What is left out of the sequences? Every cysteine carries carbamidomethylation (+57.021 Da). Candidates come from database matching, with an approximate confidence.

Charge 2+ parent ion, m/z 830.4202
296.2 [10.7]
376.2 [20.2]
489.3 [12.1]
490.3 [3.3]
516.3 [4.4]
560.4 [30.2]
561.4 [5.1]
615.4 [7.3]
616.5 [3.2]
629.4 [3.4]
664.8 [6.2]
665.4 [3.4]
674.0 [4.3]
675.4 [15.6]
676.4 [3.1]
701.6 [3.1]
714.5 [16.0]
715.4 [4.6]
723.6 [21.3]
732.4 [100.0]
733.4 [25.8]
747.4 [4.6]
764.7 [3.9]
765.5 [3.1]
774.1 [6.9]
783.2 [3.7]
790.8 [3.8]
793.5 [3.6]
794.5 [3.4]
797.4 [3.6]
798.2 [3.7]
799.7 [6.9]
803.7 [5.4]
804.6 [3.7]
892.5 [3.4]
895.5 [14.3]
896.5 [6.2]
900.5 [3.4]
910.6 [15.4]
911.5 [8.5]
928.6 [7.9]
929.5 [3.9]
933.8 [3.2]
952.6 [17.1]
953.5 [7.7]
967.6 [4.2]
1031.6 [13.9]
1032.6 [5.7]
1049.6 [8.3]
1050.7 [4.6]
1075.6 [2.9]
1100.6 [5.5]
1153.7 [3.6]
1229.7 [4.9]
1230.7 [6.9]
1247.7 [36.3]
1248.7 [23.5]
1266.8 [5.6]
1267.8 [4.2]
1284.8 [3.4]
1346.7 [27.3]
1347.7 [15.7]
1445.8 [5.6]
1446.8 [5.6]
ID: LTVVD(-h2o)TPGYGDAINSR, 40%; else LTVVDT(-h2o)PGYGDAINSR, 25%
Precursor neutral mass: 1658.826 Da
Peaks accounted for under the best match:
* 296.2 = b3-H2O
* 376.2 = y3
* 489.3 = y4
* 490.3 = y4 M+1
* 560.4 = y5
* 561.4 = y5 M+1
* 674.0 = y13 2+
* 675.4 = y6
* 676.4 = y6 M+1
* 714.5 = y14-H2O 2+ or y7-H2O
* 723.6 = y14 2+
* 732.4 = y7
* 733.4 = y7 M+1
* 747.4 = b8-H2O
* 774.1 = y15 2+
* 895.5 = y8
* 896.5 = y8 M+1
* 900.5 = a9
* 910.6 = b9-H2O
* 911.5 = b9-H2O M+1
* 928.6 = b9
* 929.5 = b9 M+1
* 952.6 = y9
* 953.5 = y9 M+1
* 967.6 = b10-H2O
* 1031.6 = y10-H2O
* 1049.6 = y10
* 1050.7 = y10 M+1
* 1100.6 = b11
* 1153.7 = b12-H2O
* 1229.7 = y12-H2O
* 1230.7 = y12-NH3
* 1247.7 = y12
* 1248.7 = y12 M+1
* 1266.8 = b13-H2O
* 1267.8 = b13-H2O M+1
* 1284.8 = b13
* 1346.7 = y13
* 1347.7 = y13 M+1
* 1445.8 = y14
* 1446.8 = y14 M+1

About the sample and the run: Source species: Rattus norvegicus. Sample details: material: brain membranes; extract: affinity purified protein complexes, in-gel tryptic digest. The proteins had been digested by trypsin. Spectra were acquired on LTQ Orbitrap Elite. Low-resolution MS/MS; allow 0.5 m/z on fragment masses.